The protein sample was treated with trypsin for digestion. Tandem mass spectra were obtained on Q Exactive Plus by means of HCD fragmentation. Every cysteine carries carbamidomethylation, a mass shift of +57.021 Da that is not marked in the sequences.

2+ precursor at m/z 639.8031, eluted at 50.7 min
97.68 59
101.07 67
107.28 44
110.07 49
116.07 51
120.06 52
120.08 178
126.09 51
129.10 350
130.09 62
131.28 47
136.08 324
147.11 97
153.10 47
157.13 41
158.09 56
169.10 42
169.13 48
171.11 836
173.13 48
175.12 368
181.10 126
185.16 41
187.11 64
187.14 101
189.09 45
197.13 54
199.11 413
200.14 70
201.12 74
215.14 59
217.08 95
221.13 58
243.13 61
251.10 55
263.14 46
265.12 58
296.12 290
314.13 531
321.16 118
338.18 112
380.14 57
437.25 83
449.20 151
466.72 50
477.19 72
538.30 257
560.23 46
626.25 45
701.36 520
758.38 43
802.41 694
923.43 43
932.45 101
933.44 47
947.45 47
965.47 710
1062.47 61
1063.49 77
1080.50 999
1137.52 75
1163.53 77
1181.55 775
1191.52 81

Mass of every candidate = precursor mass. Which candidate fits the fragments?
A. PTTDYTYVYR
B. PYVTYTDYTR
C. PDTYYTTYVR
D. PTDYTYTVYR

Select D (PTDYTYTVYR). Matched b and y ion counts: 7 for A, 2 for B, 8 for C and 12 for D.

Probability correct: 99%
Peaks accounted for: y1 = 175.12; y2 = 338.18; y3 = 437.25; y4 = 538.30; y5 = 701.36; y6 = 802.41; y7 = 965.47; y8 = 1080.50; y9 = 1181.55; b2 = 199.11; b3 = 314.13; b4 = 477.19; y1-NH3 = 158.09; y2-NH3 = 321.16; y7-H2O = 947.45; y9-H2O = 1163.53; b2-H2O = 181.10; b3-H2O = 296.12; b5-H2O = 560.23; a2 = 171.11; a4 = 449.20; int. TV-CO = 173.13; int. TD-CO = 189.09; int. TV = 201.12; int. TD = 217.08; int. VY = 263.14; int. YT = 265.12; int. TDY = 380.14; imm. Y = 136.08